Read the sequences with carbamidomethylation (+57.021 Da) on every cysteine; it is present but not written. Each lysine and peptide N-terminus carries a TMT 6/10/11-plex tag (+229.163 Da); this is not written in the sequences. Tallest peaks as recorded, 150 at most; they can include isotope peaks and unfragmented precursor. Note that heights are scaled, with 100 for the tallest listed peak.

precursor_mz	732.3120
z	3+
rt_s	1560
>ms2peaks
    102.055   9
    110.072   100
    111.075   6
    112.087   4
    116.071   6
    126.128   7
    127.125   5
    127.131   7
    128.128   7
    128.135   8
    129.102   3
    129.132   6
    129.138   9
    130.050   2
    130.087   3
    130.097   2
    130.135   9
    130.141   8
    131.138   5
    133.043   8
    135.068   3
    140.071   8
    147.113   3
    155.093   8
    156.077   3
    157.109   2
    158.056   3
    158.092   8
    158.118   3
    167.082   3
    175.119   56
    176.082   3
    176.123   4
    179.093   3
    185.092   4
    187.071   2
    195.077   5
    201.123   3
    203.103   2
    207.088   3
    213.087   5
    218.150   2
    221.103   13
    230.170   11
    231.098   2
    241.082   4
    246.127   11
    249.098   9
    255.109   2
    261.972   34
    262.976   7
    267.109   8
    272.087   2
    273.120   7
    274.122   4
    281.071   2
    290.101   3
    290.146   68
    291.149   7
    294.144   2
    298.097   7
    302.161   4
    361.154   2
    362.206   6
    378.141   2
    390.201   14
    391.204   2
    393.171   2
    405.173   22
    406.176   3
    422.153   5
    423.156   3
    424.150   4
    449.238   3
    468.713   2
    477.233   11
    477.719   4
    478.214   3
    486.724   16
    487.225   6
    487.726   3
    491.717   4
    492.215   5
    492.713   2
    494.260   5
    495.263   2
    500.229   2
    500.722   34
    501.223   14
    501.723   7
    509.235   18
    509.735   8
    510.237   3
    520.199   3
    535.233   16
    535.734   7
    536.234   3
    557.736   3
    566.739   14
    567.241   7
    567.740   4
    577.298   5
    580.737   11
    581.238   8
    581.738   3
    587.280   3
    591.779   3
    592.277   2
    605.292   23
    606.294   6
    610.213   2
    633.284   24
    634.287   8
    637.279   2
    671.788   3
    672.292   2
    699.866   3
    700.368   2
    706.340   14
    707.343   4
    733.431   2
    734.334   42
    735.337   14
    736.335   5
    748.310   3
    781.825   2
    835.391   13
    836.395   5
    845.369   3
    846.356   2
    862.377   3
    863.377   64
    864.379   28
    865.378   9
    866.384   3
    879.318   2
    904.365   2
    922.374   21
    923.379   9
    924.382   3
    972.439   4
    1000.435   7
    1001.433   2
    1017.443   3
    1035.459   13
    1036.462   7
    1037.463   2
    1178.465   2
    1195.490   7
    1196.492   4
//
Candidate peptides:
* CSQEEHCLSSDLDDDR (0.99)
Molecular formula: C82[13C]4H136N25[15N]O37S2
Calculated mass: 2193.9106 Da
Precursor error: +1.6 ppm
Bonds covered: 14 of 15
Protein: LIM and cysteine-rich domains protein 1 (Lmcd1, Q8VEE1)
Observed mass: 2193.914 Da
Residues whose order the peaks leave open: none
Ions assigned:
102.055: imm. E
110.072: imm. H
111.075: imm. H isotope
112.087: imm. R-NH3
126.128: reporter ion
127.125: reporter ion
127.131: reporter ion
128.128: reporter ion
128.135: reporter ion
129.132: reporter ion
129.138: reporter ion
130.135: reporter ion
130.141: reporter ion
131.138: reporter ion
133.043: imm. C(cam)
157.109: y1-H2O
158.092: y1-NH3
175.119: y1
176.123: y1 isotope
201.123: int(LS)
230.170: intact tag
246.127: int(CL-CO)
249.098: int(EH-H2O)
267.109: int(EH)
272.087: int(SSD-H2O)
273.120: y2-NH3
274.122: int(CL)
290.101: int(SSD)
290.146: y2
291.149: y2 isotope
298.097: int(HC)
361.154: int(CLS)
362.206: a1
390.201: b1
391.204: b1 isotope
405.173: y3
406.176: y3 isotope
449.238: a2
477.233: b2
491.717: b6-H2O(2+)
500.722: b6(2+)
501.223: b6(2+) isotope
501.723: b6(2+) 2nd isotope
520.199: y4
577.298: a3
580.737: b7(2+)
581.238: b7(2+) isotope
581.738: b7(2+) 2nd isotope
587.280: b3-H2O
605.292: b3
606.294: b3 isotope
633.284: y5
634.287: y5 isotope
637.279: b8(2+)
671.788: b9-H2O(2+)
672.292: b9-H2O(2+) isotope
706.340: a4
707.343: a4 isotope
734.334: b4
735.337: b4 isotope
736.335: b4 2nd isotope
748.310: y6
781.825: b11(2+)
845.369: b5-H2O
846.356: b5-NH3
863.377: b5
864.379: b5 isotope
865.378: b5 2nd isotope
866.384: b5 3rd isotope
904.365: y8-H2O
922.374: y8
923.379: y8 isotope
924.382: y8 2nd isotope
972.439: a6
1000.435: b6
1001.433: b6 isotope
1017.443: y9-H2O
1035.459: y9
1036.462: y9 isotope
1037.463: y9 2nd isotope
1178.465: y10-NH3
1195.490: y10
1196.492: y10 isotope

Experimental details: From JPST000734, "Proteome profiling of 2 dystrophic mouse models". Taxon: Mus musculus. Conditions of this sample: strain: C57BL/6 background; material: tibialis anterior muscle; health: mixed: healthy and Duchenne muscular dystrophy models; time: 80 weeks of age; multiplexed genotypes: wild type, mdx, mdx52 (3 mice each); fraction: IEF fraction 16. The digesting enzyme was trypsin. Run on Q Exactive, fragmented with HCD.